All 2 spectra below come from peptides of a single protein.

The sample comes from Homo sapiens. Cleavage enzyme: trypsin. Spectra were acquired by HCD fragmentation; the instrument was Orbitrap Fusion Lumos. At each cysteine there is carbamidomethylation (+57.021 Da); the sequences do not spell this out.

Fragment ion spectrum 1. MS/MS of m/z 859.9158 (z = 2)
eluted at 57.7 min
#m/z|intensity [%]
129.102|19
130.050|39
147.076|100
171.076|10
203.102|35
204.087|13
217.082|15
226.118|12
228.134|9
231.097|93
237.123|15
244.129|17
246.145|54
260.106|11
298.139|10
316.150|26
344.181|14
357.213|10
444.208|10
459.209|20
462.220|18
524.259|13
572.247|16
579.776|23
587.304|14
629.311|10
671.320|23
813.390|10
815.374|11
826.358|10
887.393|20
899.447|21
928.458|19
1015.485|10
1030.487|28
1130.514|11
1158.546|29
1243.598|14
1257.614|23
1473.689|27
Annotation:
147.076  y1 +Q
246.145  y2 +V
462.220  y4 +TD
231.097  b2 +TE
344.181  b3 +I
459.209  b4 +D
587.304  b5 +K
899.447  b8 +PSQ
1030.487  b9 +M
1158.546  b10 +Q
579.776  b10²⁺
1257.614  b11 +V
629.311  b11²⁺
1473.689  b13 +TD
130.050  y1-NH3
228.134  y2-H2O
444.208  y4-H2O
1243.598  y11-NH3
671.320  b12-NH3²⁺
203.102  a2
217.082  TD internal
244.129  DK internal
260.106  QM internal
298.139  VTD-H2O internal
316.150  VTD internal
357.213  IDK internal
572.247  PSQMQ internal
What it could be:
1) TEIDKPSQMQVTDVQ	confident, 99%

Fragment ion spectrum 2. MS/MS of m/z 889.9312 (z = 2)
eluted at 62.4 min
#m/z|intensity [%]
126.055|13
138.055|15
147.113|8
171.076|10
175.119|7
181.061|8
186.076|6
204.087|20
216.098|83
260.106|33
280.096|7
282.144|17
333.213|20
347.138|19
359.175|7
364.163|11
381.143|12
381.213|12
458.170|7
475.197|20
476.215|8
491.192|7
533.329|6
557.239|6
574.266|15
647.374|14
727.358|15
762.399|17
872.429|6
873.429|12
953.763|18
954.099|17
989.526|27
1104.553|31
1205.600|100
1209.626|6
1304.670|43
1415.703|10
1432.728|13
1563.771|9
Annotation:
147.113  y1 +K
333.213  y3 +SV
533.329  y5 +SI
647.374  y6 +N
762.399  y7 +D
989.526  y9 +VQ
1104.553  y10 +D
1205.600  y11 +T
1304.670  y12 +V
1432.728  y13 +Q
1563.771  y14 +M
216.098  b2 +SQ
347.138  b3 +M
475.197  b4 +Q
574.266  b5 +V
873.429  y8-NH3
1415.703  y13-NH3
458.170  b4-NH3
557.239  b5-NH3
260.106  QM internal
359.175  MQV internal
What it could be:
1) SQMQVTDVQDNSISVK	confident, 99%

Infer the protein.
Fibronectin (FN1, P02751).